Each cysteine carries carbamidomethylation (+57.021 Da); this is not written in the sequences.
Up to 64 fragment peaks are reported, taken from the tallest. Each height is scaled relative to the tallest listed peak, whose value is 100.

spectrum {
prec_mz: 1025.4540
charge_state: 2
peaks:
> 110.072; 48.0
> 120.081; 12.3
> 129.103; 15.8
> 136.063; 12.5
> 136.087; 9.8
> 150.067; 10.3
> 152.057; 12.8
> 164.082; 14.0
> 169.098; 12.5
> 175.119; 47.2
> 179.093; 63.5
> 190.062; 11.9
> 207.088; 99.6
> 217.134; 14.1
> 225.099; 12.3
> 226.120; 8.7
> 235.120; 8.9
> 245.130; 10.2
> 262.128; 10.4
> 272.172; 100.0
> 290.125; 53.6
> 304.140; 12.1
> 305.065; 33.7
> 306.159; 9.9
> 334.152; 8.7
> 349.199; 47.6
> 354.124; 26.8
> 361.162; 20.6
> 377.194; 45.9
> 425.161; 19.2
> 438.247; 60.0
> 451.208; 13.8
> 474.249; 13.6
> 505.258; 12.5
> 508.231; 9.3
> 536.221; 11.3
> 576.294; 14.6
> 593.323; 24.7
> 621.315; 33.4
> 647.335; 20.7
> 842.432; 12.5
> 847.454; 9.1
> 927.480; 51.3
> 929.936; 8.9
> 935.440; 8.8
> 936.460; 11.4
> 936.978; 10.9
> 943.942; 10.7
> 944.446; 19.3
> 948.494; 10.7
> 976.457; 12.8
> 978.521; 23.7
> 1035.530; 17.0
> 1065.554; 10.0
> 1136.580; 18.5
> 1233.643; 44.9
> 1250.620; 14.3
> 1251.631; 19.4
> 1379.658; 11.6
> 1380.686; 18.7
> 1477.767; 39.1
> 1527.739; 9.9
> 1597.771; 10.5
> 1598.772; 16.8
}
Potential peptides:
- AVS(ph)HPFPASPMIAQPS(ph)PR: 99%
Modifications: phosphorylation on S3 and phosphorylation on S16; Formula: C85H134N24O29P2S; Monoisotopic mass: 2048.8944 Da; Error: -0.5 ppm; Bond coverage: 3 of 17; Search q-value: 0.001; Protein: RTA1-domain-containing protein (NCU03863, Q7RW71); Position in protein: 364-381; Observed mass: 2048.893 Da; Stretches of unproven order: A1-Q14, P15-S16
Ion assignments: [(110.072, "Imm-H"), (120.081, "Imm-F"), (175.119, "y1"), (272.172, "y2"), (377.194, "b4-H3PO4"), (438.247, "y4-H3PO4"), (474.249, "b5-H3PO4"), (536.221, "y4"), (621.315, "b6-H3PO4"), (976.457, "p-H3PO4²⁺"), (978.521, "y9-H3PO4"), (1065.554, "y10-H3PO4"), (1136.580, "y11-H3PO4"), (1233.643, "y12-H3PO4"), (1380.686, "y13-H3PO4"), (1477.767, "y14-H3PO4")]

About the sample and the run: organism=Neurospora crassa. Sample details: strain: FGSC 2489; genotype: wild type; medium: Vogel's salts, pre-grown on 2% sucrose; treatment: D-xylose; dose: 2 mM; time: 2 minute; extract: IMAC phosphopeptide enrichment. The sample was digested using trypsin. Instrument used: Q Exactive.